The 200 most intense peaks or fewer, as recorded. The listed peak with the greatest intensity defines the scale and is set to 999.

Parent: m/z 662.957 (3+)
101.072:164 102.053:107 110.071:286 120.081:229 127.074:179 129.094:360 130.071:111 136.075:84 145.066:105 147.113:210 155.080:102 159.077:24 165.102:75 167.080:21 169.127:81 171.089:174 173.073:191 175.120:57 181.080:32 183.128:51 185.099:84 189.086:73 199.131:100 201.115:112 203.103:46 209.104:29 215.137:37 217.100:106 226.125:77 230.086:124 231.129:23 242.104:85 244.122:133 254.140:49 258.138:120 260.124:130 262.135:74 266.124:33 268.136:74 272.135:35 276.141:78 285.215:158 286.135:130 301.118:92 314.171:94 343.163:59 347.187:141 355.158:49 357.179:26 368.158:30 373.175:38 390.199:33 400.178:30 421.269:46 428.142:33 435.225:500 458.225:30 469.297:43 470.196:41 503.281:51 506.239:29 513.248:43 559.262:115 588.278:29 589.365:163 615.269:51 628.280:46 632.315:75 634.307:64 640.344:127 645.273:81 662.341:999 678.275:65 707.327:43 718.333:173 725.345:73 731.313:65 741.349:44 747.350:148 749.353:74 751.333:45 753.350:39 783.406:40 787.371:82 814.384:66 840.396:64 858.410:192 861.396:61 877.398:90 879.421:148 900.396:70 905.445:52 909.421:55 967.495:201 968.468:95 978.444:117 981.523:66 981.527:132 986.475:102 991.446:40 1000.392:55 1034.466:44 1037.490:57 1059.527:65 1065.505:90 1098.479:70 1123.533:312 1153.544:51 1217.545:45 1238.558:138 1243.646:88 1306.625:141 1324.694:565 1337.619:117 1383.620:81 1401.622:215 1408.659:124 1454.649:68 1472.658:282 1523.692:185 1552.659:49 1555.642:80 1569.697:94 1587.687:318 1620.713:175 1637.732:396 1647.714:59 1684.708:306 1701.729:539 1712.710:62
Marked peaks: [(147.11, "y1"), (347.19, "y3"), (640.34, "y6"), (787.37, "y7"), (858.41, "y8"), (986.48, "y9"), (1123.53, "y10"), (1238.56, "y11"), (1401.62, "y12"), (1472.66, "y13"), (1587.69, "y14"), (1701.73, "y15"), (286.14, "b3"), (400.18, "b4"), (840.40, "y8-H2O"), (968.47, "y9-H2O"), (1059.53, "y10-CH4SO"), (1337.62, "y12-CH4SO"), (1383.62, "y12-H2O"), (1408.66, "y13-CH4SO"), (1454.65, "y13-H2O"), (1523.69, "y14-CH4SO"), (1569.70, "y14-H2O"), (1637.73, "y15-CH4SO"), (1684.71, "y15-NH3"), (1647.71, "b16-CH4SO"), (343.16, "LND internal"), (101.07, "immonium Q"), (110.07, "immonium H"), (136.08, "immonium Y")]
Best hit: DGLNDAYDHQAM(+15.99)GVHAEK, 0.99
Modified residues: oxidation on M12; Share of listed intensity explained: 34%; Bond coverage: 12 of 17; Neutral mass: 1985.849 Da; Order not fixed by the main ion series: D1-L3, G13-H15, A16-E17

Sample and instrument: Proteins were subjected to digestion with trypsin.